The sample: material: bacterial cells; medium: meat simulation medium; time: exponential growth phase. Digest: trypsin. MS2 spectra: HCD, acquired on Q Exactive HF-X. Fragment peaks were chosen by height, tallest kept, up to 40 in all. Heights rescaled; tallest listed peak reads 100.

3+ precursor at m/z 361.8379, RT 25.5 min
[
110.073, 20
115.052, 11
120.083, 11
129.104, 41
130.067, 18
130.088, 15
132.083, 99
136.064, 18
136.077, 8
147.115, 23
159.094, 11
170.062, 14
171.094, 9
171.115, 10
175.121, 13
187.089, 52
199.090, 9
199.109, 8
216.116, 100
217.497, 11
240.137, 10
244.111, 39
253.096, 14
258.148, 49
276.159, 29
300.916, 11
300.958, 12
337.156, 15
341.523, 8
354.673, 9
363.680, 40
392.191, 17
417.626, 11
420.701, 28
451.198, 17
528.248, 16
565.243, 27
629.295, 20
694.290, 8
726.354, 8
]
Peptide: GWGGPTHDQ(+0.98)K
Estimated confidence: very strong, 99%
PTMs: deamidation on Q9
Chemical formula: C47H66N14O16
Monoisotopic mass: 1082.4781 Da
Precursor error: +12.7 ppm
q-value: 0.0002
Neutral mass: 1082.492 Da
Fragment annotation: immonium H = 110.073 | internal-GG = 115.052 | y1-H2O = 129.104 | y1-NH3 = 130.088 | y1 = 147.115 | immonium W = 159.094 | internal-PT-CO = 171.115 | y3-H2O^2+ = 187.089 | internal-PT = 199.109 | a2 = 216.116 | b2 = 244.111 | internal-HD = 253.096 | y2-H2O = 258.148 | y2 = 276.159 | y6-H2O^2+ = 354.673 | y6^2+ = 363.680 | y7^2+ = 392.191 | y8^2+ = 420.701 | internal-PTHD = 451.198 | y4 = 528.248 | y5 = 629.295 | y6 = 726.354